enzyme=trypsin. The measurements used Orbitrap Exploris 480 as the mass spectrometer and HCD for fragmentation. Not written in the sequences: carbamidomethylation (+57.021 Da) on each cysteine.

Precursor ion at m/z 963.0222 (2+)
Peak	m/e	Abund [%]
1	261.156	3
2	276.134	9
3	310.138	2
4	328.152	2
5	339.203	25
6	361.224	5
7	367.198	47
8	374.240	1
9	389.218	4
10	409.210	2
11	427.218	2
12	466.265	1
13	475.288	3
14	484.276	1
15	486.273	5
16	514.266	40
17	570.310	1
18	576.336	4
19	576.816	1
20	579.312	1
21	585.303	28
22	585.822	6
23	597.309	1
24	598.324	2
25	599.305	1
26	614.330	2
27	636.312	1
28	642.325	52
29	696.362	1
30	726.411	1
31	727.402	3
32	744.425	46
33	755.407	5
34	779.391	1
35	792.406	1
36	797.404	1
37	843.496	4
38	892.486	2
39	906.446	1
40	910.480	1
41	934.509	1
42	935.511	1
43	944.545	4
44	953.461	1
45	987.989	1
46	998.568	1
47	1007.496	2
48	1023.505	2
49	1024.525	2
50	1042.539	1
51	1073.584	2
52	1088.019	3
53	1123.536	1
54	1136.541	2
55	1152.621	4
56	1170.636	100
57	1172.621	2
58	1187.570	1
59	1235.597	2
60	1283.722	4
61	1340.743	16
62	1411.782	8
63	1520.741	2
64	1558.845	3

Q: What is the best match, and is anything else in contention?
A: [Gln->pyro-Glu]-QAAIFAGLPETVPATTLNK (confidence 0.99)

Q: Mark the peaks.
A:
  1170.636 y11
  642.325 b7
  367.198 b4
  744.425 y7
  514.266 b5
  585.303 b6
  339.203 a4
  1340.743 y13
  276.134 internal FAG
  1411.782 y14
  585.822 y11 2+
  486.273 a5
  755.407 b8
  944.545 y9
  1283.722 y12
  1152.621 y11-H2O
  843.496 y8
  576.336 y5
  389.218 internal IFAG
  475.288 y4
  727.402 y7-NH3
  1558.845 y15
  261.156 y2
  427.218 internal PETV
  310.138 internal PET-H2O
  614.330 a7
  598.324 internal PATTLN
  1073.584 y10
  328.152 internal PET
  726.411 y7-H2O
  374.240 y3
  484.276 internal PATTL
  576.816 y11-H2O 2+